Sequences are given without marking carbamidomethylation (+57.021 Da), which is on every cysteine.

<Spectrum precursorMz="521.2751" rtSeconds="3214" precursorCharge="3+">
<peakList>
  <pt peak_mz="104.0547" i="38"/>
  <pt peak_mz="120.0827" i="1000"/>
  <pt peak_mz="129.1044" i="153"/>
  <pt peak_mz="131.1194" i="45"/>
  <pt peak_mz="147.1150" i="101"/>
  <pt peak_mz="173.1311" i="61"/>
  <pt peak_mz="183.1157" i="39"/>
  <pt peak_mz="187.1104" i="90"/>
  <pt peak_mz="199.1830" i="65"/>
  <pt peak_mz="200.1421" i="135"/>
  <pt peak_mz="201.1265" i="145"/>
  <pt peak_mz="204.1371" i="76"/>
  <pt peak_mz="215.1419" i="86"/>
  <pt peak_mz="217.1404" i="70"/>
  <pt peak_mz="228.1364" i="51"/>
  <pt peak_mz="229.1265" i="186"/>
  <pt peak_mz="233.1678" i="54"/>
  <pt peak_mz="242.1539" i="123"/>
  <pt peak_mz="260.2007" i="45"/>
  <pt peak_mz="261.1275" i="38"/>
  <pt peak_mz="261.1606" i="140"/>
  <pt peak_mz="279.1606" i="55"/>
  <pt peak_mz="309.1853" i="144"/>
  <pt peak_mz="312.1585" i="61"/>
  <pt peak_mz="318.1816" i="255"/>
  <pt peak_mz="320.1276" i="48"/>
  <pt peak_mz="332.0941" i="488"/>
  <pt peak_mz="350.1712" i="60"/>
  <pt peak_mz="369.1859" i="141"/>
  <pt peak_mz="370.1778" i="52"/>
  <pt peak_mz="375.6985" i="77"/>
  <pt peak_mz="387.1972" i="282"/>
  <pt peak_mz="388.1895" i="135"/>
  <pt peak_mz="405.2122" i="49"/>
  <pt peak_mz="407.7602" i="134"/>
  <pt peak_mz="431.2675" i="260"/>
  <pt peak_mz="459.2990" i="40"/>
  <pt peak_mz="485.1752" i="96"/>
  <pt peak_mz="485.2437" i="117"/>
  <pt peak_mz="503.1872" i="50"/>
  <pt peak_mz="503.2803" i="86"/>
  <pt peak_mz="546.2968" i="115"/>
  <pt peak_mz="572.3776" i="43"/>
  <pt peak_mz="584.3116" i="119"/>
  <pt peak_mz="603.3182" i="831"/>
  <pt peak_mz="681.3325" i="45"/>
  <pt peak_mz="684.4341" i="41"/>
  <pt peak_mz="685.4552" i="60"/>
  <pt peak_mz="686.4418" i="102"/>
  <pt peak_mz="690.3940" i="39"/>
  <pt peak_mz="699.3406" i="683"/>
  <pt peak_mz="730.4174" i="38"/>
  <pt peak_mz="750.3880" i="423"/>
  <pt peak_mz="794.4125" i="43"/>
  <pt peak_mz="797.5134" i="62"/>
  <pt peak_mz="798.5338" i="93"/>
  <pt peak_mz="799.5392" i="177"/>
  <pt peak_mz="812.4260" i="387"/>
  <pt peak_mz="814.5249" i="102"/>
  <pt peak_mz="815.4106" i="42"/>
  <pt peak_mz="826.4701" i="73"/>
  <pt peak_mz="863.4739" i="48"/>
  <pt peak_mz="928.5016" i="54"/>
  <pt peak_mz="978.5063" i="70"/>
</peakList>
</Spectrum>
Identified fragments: 147.1150: y1 | 204.1371: y2 | 261.1606: y3 | 318.1816: y4 | 431.2675: y5 | 546.2968: y6 | 603.3182: y7 | 750.3880: y8 | 375.6985: y8 2+ | 863.4739: y9 | 978.5063: y10 | 388.1895: b4 | 485.2437: b5 | 584.3116: b6 | 699.3406: b7 | 350.1712: b7 2+ | 812.4260: b8 | 129.1044: y1-H2O | 187.1104: y2-NH3 | 370.1778: b4-H2O | 681.3325: b7-H2O | 794.4125: b8-H2O | 228.1364: internal LGG | 312.1585: internal PVD | 320.1276: internal FGD | 120.0827: imm. F
Sequence: KGDSPVDLFGDLGGGK
Posterior probability: 99%
PTMs: none
Chemical formula: C68H108N18O24
Monoisotopic mass: 1560.7784 Da
Precursor mass error: +16.0 ppm
Explained intensity: 60%
Bonds covered: 12 of 15
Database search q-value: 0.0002
Measured neutral mass: 1560.803 Da
Order taken from the database: K1-S4

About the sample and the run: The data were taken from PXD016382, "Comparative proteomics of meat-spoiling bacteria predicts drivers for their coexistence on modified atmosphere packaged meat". Conditions of this sample: material: bacterial cells; medium: meat simulation medium; time: exponential growth phase. Cleaved with trypsin. Instrument = Q Exactive HF-X; fragmentation = HCD.